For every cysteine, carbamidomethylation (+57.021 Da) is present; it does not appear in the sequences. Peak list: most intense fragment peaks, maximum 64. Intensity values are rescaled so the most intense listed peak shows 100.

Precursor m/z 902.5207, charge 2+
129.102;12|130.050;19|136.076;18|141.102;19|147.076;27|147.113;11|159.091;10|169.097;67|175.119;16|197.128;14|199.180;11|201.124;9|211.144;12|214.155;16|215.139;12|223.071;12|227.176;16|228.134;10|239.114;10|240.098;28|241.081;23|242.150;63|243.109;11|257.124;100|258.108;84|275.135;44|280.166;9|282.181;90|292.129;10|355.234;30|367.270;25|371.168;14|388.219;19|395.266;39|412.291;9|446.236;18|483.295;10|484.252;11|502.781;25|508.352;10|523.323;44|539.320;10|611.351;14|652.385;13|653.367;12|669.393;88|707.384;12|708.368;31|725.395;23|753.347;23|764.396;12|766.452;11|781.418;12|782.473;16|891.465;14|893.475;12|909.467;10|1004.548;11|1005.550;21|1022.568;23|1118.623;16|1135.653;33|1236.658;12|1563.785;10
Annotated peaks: y1+ (147.076), y2+ (275.135), y3+ (388.219), y6+ (669.393), y7+ (782.473), b2+ (242.150), b3+ (355.234), b4+ (483.295), b5+ (611.351), b6+ (725.395), b9+ (1022.568), b10+ (1135.653), y1-NH3+ (130.050), y2-H2O+ (257.124), y2-NH3+ (258.108), b6-H2O+ (707.384), b6-NH3+ (708.368), b8-H2O+ (891.465), b9-H2O+ (1004.548), b10-NH3+ (1118.623), a2+ (214.155), internal PA-CO (141.102), internal PA (169.097), internal II-CO (199.180), internal SL (201.124), internal LP (211.144), internal II (227.176), internal QN (243.109), internal LPA (282.181), internal QQN (371.168), internal LLPA (395.266), internal IQQN (484.252), internal PALLQ (523.323)
Peptide call: QIIQQNPSLLPALLQQ
Certainty: near certain
Molecular formula: C81H138N22O24
Mass error: +0.8 ppm
Explained intensity: 70%
Bonds covered: 10 of 15
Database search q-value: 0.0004
From protein: UV excision repair protein RAD23 homolog B (Rad23b, P54728)
Residues: 290-305
Order taken from the database: Q1-I2, P7-L9, P11-L13

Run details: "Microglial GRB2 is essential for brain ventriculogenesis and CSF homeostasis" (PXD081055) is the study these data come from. The sample under study is from Mus musculus. The sample: material: whole brain; genotype: wild type (Grb2 fl/fl control). The enzyme used for digestion was trypsin. Which instrument and fragmentation? Q Exactive Plus and HCD.